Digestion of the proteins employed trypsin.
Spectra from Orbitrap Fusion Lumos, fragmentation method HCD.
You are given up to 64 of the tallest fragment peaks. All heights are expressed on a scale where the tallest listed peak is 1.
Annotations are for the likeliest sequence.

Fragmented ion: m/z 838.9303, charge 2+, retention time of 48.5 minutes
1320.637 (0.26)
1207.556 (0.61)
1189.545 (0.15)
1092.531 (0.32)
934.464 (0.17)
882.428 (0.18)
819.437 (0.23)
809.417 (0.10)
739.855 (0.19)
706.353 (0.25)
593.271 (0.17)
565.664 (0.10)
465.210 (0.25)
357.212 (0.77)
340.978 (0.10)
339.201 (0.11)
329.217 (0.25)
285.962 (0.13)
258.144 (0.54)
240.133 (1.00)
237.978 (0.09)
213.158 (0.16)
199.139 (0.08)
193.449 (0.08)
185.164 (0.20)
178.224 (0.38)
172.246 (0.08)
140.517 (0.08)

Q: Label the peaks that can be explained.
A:
465.210  y4
593.271  y5 +Q
706.353  y6 +L
819.437  y7 +I
934.464  y8 +D
1092.531  y10 +GT
1207.556  y11 +D
1320.637  y12 +I
258.144  b3 +GSI
357.212  b4 +V
1189.545  y11-H2O
240.133  b3-H2O
339.201  b4-H2O
329.217  a4
185.164  IV-CO internal
213.158  IV internal

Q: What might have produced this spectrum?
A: GSIVIDGTDILQC[Carbamidomethyl]SAK
Estimated confidence: secure, 99%

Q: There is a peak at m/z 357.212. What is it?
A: Identity of m/z 357.212: b4 - the first 4 residues (GSIV), charge 1+.

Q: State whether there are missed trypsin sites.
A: None present.

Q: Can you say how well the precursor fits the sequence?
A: Calculated m/z 838.9298 implies an error of +0.6 ppm.

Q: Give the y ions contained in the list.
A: y4, y5, y6, y7, y8, y10, y11 and y12.